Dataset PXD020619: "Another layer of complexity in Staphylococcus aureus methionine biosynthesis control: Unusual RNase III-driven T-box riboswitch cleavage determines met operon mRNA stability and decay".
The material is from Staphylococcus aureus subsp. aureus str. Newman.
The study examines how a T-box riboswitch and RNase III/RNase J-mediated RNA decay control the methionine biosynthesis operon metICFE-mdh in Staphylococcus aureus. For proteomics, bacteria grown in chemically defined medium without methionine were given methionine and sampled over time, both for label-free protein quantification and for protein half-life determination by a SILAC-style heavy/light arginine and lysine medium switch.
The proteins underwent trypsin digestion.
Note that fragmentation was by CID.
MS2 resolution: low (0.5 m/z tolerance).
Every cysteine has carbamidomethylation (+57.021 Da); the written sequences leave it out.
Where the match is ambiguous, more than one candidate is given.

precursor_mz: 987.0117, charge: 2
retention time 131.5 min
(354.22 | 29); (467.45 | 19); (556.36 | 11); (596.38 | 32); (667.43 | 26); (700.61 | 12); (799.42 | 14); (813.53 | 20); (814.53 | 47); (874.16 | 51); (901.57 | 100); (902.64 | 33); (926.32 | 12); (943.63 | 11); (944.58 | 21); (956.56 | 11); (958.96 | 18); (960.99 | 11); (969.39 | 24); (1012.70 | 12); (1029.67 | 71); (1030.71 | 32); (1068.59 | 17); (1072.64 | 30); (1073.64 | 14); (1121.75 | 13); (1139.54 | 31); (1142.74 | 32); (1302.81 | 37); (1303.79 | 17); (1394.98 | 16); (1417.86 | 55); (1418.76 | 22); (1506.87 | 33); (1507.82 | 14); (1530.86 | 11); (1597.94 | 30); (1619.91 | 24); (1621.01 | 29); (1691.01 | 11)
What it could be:
1. IISELDCLQSFAEIAQK[+8.0142] | 99%
Modifications: a heavy SILAC label on K17
Formula: C80[13C]6H141N19[15N]2O29S
Precursor error: +1.1 ppm
Explained intensity: 80%
Cleavages seen: 13 of 16
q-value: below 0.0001
From protein: DNA mismatch repair protein MutS (mutS, A6QGJ4)
Residues: 535-551
Fragment annotation: 901.57 is y(8) | 1029.67 is y(9) | 1417.86 is y(12) | 874.16 is y(15)^2 | 814.53 is y(7) | 1302.81 is y(11) | 902.64 is y(8) M+1 | 1506.87 is b(13) | 1030.71 is y(9) M+1 | 1142.74 is y(10) | 596.38 is y(5) | 1072.64 is b(9) | 354.22 is y(3) | 1621.01 is b(14) M+1 | 667.43 is y(6) | 1619.91 is b(14) | 1418.76 is y(12) M+1 | 944.58 is b(8) | 813.53 is b(7)-H2O | 467.45 is y(4) | 1303.79 is y(11) M+1 | 1507.82 is b(13) M+1 | 1073.64 is b(9) M+1 | 700.61 is y(12)-H2O^2 | 1012.70 is y(9)-NH3 | 1691.01 is b(15) | 556.36 is b(5) | 1530.86 is y(13)